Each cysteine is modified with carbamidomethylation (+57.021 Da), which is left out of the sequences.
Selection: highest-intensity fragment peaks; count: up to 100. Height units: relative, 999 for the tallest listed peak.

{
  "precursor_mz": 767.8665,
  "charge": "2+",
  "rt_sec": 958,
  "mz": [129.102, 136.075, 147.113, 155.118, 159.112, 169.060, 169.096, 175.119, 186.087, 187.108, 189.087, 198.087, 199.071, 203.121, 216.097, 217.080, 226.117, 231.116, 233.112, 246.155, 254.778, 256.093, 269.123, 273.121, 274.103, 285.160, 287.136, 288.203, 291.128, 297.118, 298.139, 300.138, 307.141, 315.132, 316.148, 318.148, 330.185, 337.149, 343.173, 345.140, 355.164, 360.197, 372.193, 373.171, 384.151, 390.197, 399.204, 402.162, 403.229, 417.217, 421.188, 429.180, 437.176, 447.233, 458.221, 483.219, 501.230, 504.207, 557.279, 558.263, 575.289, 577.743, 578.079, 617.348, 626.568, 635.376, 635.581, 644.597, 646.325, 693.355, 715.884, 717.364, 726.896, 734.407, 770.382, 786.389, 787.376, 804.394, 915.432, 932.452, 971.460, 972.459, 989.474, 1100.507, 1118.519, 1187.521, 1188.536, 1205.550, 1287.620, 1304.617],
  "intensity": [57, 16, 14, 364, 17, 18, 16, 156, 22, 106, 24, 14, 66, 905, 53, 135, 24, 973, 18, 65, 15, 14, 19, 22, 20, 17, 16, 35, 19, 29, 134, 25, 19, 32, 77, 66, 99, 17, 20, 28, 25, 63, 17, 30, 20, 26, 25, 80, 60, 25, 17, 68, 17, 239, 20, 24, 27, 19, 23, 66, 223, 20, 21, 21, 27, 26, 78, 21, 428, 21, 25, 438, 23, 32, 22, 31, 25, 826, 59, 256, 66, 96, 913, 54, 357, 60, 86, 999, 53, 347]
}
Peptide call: VMVSEGQSAAQSNAR 99%
Molecular formula: C60H103N21O24S
Calculated monoisotopic mass: 1533.7206 Da
Cleavages seen: 13 of 14
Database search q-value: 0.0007
Protein: Nuclear receptor coactivator 6 (NCOA6, Q14686)
Species: Homo sapiens
Peak identities: {"y12": 1205.550, "b2": 231.116, "y10": 989.474, "a2": 203.121, "y8": 804.394, "y7": 717.364, "y6": 646.325, "y11": 1118.519, "y13": 1304.617, "y9": 932.452, "y4": 447.233, "y5": 575.289, "y1": 175.119, "int SE": 217.080, "int VSE-H2O": 298.139, "int VS": 187.108, "b3": 330.185, "int SEGQ": 402.162, "int VSE": 316.148, "y10-H2O": 971.460, "y5-NH3": 558.263, "int MVS": 318.148, "int SE-H2O": 199.071, "y2": 246.155, "y3": 360.197, "y9-NH3": 915.432, "y11-H2O": 1100.507, "int QS": 216.097, "y8-H2O": 786.389, "int VSEG": 373.171, "b4-H2O": 399.204, "b4": 417.217, "int MVS-H2O": 300.138, "int SE-CO": 189.087, "y5-H2O": 557.279, "int GQ": 186.087, "int GQS": 273.121, "int SEG": 274.103, "y9-NH3^2": 458.221, "y3-NH3": 343.173, "int QSA-H2O": 269.123, "int VS-CO": 159.112, "int QSA": 287.136, "int VS-H2O": 169.096, "int SEG-H2O": 256.093, "int QS-H2O": 198.087}

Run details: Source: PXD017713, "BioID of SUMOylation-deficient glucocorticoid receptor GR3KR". The sample is from Homo sapiens. Recorded for this sample: strain: Flp-In 293 T-REx; material: cells; genotype: BirA*-GR3KR SUMOylation-deficient glucocorticoid receptor (K277,293,703R), tetracycline-inducible; treatment: dexamethasone; time: 6 h; extract: Strep-Tactin biotin pull-down. Enzyme: trypsin. The spectra come from LTQ Orbitrap Elite, and fragmentation was by HCD.